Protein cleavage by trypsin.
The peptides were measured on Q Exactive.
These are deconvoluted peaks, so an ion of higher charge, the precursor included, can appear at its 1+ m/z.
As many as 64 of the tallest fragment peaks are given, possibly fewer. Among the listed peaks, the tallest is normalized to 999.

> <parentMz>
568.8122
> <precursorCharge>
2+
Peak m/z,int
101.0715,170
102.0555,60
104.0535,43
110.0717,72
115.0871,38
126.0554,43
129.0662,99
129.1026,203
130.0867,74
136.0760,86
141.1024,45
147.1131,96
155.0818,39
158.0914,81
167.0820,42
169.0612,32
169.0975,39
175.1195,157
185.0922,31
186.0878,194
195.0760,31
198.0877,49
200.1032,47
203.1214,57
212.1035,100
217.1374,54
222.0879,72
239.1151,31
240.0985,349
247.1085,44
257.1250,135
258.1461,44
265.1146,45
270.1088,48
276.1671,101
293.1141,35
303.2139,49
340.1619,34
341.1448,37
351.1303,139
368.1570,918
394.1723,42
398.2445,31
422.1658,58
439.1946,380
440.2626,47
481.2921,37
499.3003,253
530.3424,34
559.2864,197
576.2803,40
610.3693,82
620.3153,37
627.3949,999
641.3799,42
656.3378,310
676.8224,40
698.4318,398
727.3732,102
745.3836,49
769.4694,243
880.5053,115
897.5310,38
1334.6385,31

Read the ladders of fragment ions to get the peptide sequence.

With m/z 568.8122 and charge 2+, the precursor has a neutral mass of 1135.610 Da.

Stepping through the y ions from the C-terminus, beginning from water plus a proton (19.018):
y1 147.1131: +128.0953 = K
y2 303.2139: +156.1008 = R
y4 530.3424: +227.1285 = a gap that fits A + R, or L/I + N, or Q + V (order open)
y5 627.3949: +97.0525 = P
y6 698.4318: +71.0369 = A
y7 769.4694: +71.0376 = A
y8 897.5310: +128.0616 = Q
MH+ - last y ion: 239.09 = a gap that this step does not resolve

Series: b; read from: N-terminus; start: a proton (1.007):
b? 240.0985: +239.0912 = a gap that this step does not resolve
b? 368.1570: +128.0585 = Q
b? 439.1946: +71.0376 = A

So far the sequence reads <gap 239.0912>QAAP<gap 227.1285>RK, with masses in place of the unread parts.

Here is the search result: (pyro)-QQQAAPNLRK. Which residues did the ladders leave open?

239.0912: (pyro)-QQ, 239.091 by calculation
227.1285: NL, 227.127 by calculation
Total: 1135.610 Da calculated, 1135.610 Da from the precursor.

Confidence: 99%
Assignments: 627.3949 -> y5, 368.1570 -> b3, 698.4318 -> y6, 439.1946 -> b4, 240.0985 -> b2, 769.4694 -> y7, 129.1026 -> y1-H2O, 101.0715 -> Q immonium, 351.1303 -> b3-NH3, 257.1250 -> QQ internal, 880.5053 -> y8-NH3, 212.1035 -> a2, 147.1131 -> y1, 610.3693 -> y5-NH3, 130.0867 -> y1-NH3, 222.0879 -> b2-H2O, 422.1658 -> b4-NH3, 303.2139 -> y2, 200.1032 -> QA internal, 141.1024 -> AP-CO internal, 169.0975 -> AP internal, 897.5310 -> y8, 481.2921 -> PNLR internal, 530.3424 -> y4, 340.1619 -> a3